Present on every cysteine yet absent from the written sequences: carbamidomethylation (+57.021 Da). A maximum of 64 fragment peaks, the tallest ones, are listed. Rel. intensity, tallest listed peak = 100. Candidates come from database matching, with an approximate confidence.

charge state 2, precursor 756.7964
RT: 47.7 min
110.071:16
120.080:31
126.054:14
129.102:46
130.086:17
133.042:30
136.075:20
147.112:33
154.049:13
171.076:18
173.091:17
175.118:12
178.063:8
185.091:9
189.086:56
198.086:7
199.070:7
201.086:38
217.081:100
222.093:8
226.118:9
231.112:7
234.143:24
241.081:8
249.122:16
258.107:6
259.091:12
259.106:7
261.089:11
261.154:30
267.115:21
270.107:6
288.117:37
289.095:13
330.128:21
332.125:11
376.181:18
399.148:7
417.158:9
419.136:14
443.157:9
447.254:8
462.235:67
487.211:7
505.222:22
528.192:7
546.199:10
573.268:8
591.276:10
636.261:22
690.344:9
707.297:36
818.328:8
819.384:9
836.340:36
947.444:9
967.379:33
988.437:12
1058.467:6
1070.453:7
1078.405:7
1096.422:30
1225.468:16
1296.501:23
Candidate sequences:
#1 SEAEEMEAMEDNK - 0.99
PTMs: none | Source protein: Heat shock protein 4a (HSPA4, A0A671TS23) | Residues: 542-554 | Observed mass: 1511.578 Da | Order not shown by the fragments: S1-E2
Peaks accounted for: 217.081 (b2), 189.086 (a2), 129.102 (y1-18), 201.086 (internal-EA), 288.117 (b3), 707.297 (y6), 836.340 (y7), 967.379 (y8), 147.112 (y1), 261.154 (y2), 1096.422 (y9), 1296.501 (y11), 505.222 (y4), 636.261 (y5), 330.128 (internal-EAE), 376.181 (y3), 130.086 (y1-17), 173.091 (internal-EA-28), 1225.468 (y10), 259.091 (internal-EE), 332.125 (internal-MEA), 261.089 (internal-EM), 546.199 (b5), 417.158 (b4), 241.081 (internal-EE-18), 818.328 (y7-18), 199.070 (b2-18), 399.148 (b4-18), 487.211 (y4-18), 1078.405 (y9-18), 528.192 (b5-18), 270.107 (b3-18)
Probably mixed in: EFCQQEVEPMSK, 2+, precursor 756.33. Ions: 234.143 (y2), 462.235 (y4), 591.276 (y5), 690.344 (y6), 819.384 (y7), 947.444 (y8)

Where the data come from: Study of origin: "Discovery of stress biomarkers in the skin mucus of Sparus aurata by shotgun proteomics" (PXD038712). Material from Sparus aurata was analysed. The enzyme used for digestion was trypsin. The data come from Q Exactive.